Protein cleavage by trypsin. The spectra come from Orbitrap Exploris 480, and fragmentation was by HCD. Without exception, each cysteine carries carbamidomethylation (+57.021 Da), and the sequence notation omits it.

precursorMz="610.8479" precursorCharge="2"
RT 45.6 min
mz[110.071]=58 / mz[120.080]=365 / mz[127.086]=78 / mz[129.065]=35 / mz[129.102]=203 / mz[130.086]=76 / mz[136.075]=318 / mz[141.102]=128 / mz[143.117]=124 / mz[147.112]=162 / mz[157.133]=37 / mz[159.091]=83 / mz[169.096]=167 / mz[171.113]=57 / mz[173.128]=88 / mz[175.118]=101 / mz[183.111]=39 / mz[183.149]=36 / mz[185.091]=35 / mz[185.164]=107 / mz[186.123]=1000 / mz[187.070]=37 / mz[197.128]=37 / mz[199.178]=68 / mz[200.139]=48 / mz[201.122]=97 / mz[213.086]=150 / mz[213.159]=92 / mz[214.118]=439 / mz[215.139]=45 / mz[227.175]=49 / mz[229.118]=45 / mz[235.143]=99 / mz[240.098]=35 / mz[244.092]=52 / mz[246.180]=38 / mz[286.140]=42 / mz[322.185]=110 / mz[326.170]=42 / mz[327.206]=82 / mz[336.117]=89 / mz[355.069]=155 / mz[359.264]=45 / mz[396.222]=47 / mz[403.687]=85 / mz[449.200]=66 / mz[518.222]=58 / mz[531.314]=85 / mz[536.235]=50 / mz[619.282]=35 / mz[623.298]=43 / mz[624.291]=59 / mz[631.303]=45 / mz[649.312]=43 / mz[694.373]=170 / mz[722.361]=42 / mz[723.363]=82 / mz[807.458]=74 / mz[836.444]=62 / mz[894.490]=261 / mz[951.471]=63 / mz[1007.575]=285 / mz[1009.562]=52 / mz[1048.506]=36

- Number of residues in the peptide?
  It has 11 residues.

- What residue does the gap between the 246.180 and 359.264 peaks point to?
  The gap amounts to 113.084; the matching residue is leucine or isoleucine (L/I) at residue mass 113.084.

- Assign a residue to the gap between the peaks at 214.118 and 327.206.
  Difference 113.088, in line with leucine or isoleucine (L/I) (residue mass 113.084).

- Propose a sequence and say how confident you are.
  NVLSIYGDLVK (confidence 99%)

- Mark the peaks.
  147.11,y1
246.18,y2
359.26,y3
531.31,y5
694.37,y6
807.46,y7
894.49,y8
1007.58,y9
214.12,b2
327.21,b3
129.10,y1-H2O
130.09,y1-NH3
396.22,b4-H2O
186.12,a2
173.13,internal LS-CO
183.11,internal LS-H2O
185.16,internal VL-CO
201.12,internal LS
213.16,internal VL
229.12,internal DL
286.14,internal GDL
336.12,internal YGD
449.20,internal IYGD
136.08,imm Y